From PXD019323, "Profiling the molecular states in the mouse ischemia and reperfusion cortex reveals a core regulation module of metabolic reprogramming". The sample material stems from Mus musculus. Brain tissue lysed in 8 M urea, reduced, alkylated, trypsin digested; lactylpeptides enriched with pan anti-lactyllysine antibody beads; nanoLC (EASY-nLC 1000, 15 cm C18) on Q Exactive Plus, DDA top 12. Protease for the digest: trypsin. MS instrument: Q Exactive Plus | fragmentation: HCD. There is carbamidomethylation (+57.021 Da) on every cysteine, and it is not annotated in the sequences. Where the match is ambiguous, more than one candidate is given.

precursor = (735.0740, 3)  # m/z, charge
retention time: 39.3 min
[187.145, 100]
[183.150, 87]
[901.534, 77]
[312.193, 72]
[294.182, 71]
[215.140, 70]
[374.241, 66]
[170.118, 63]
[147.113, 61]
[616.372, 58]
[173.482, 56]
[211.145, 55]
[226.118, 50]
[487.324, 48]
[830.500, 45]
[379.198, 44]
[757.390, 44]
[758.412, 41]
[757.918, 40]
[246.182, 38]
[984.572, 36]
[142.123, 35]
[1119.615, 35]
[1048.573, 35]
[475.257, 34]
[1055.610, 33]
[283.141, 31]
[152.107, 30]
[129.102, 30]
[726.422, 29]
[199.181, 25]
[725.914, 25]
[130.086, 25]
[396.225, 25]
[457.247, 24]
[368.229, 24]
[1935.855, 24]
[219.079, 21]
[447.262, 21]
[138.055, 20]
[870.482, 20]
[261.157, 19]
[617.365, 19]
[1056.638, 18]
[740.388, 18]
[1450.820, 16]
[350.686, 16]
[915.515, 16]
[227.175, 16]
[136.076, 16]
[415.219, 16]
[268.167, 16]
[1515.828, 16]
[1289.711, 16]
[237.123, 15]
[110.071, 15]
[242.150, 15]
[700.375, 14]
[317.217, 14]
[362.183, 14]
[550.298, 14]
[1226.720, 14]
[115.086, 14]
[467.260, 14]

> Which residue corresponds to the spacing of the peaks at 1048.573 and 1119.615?
Measured gap 71.042 versus residue mass 71.037: a match to alanine (A).

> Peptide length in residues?
20 residues.

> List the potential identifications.
LTPITYPQGLAM[Oxidation]AK[hydroxyisobutyryl]EIGAVK [90%]

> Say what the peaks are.
- 129.10: y1-H2O
- 130.09: y1-NH3
- 136.08: imm(Y)
- 147.11: y1
- 183.15: int. PI-CO
- 187.15: a2
- 211.15: int. PI
- 215.14: b2
- 219.08: int. AM[Oxidation]
- 226.12: int. PQ
- 242.15: int. GLA
- 246.18: y2
- 283.14: int. PQG
- 294.18: b3-H2O
- 312.19: b3
- 317.22: y3
- 374.24: y4
- 396.23: int. PQGL
- 415.22: int. AK[hydroxyisobutyryl]E
- 467.26: int. PQGLA
- 475.26: int. PITY
- 487.32: y5
- 616.37: y6
- 725.91: y14-CH4SO++
- 726.42: y14-CH4SO++ 13C
- 757.92: y14++
- 830.50: y7
- 901.53: y8
- 984.57: y9-CH4SO
- 1048.57: y9
- 1055.61: y10-CH4SO
- 1119.62: y10
- 1289.71: y12

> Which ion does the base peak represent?
The ion a2 accounts for m/z 187.145: the first 2 residues (LT), charge 1+, minus CO.

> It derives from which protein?
Ras-related C3 botulinum toxin substrate 1 (Rac1, P63001), residues 134 to 153.

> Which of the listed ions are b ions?
b2 and b3.